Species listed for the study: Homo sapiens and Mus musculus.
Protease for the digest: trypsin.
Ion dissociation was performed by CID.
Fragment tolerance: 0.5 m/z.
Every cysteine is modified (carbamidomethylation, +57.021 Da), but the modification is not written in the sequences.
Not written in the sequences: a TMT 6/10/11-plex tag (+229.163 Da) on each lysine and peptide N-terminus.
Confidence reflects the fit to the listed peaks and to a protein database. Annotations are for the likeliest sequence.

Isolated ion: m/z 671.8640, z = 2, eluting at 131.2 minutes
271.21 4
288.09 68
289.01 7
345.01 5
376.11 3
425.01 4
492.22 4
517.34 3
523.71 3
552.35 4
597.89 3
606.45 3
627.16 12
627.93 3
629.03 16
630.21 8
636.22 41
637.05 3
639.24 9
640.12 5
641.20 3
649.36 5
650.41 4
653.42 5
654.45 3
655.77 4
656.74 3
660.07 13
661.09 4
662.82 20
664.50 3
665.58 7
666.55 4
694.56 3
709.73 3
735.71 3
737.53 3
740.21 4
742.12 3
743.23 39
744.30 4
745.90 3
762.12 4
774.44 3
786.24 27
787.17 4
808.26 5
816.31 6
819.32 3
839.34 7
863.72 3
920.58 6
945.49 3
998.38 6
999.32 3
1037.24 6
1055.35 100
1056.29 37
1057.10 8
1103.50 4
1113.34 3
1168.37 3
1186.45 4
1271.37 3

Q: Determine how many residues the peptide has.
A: 9 residues.

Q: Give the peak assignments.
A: 1055.35: b(7) | 288.09: y(2) | 1056.29: b(7) 13C | 662.82: parent-18^2+ | 639.24: b(3) | 839.34: b(5) | 998.38: y(8) | 345.01: b(1) | 740.21: b(4) | 492.22: b(2) | 999.32: y(8) 13C

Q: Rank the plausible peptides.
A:
1. DFFTVTDLR, strong, 95%

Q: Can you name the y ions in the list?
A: y2 and y8.

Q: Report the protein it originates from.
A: Netrin-G1 (NTNG1, Q9Y2I2, Homo sapiens), residues 255 to 263 (shared; other genes: 1).

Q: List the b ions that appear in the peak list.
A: b1, b2, b3, b4, b5 and b7.